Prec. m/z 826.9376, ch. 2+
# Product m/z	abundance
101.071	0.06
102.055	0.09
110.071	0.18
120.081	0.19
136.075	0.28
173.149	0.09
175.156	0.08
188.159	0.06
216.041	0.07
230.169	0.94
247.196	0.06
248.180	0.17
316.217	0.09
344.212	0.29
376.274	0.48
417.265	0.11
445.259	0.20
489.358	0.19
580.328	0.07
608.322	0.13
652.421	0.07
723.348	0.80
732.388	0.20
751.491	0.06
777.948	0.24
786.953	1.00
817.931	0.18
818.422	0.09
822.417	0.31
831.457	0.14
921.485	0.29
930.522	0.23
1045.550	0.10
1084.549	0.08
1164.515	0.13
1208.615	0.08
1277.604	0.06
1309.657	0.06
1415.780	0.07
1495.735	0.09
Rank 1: [+229.1629]-NTYDVVY[+79.9663]LK[+229.1629] - 99%
Modified residues: a TMT 6/10/11-plex tag on the N-terminus, phosphorylation on Y7 and a TMT 6/10/11-plex tag on K9
Elemental formula: C68[13C]8H120N13[15N]2O23P
Calculated monoisotopic mass: 1651.8628 Da
Error: -1.3 ppm
Matched intensity: 71%
Cleavages seen: 8 of 8
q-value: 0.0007
Residues whose order the peaks leave open: none
Peak annotations:
376.274: y1
489.358: y2
732.388: y3
831.457: y4
930.522: y5
1045.550: y6
1208.615: y7
1309.657: y8
344.212: b1
445.259: b2
608.322: b3
723.348: b4
822.417: b5
921.485: b6
1164.515: b7
1277.604: b8
316.217: a1
417.265: a2
580.328: a3
777.948: precursor-H3PO4^2
817.931: precursor-H2O^2
818.422: precursor-NH3^2
136.075: imm(Y)
216.041: imm(Y(ph))
230.169: cleaved tag

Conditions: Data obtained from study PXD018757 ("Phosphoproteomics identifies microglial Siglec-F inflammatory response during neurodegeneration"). This one is from Mus musculus. Sample conditions: method: TMT labelled, phosphopeptide enrichment, LC-MS/MS; extract: phosphotyrosine enrichment. enzyme=trypsin. The method of fragmentation was HCD.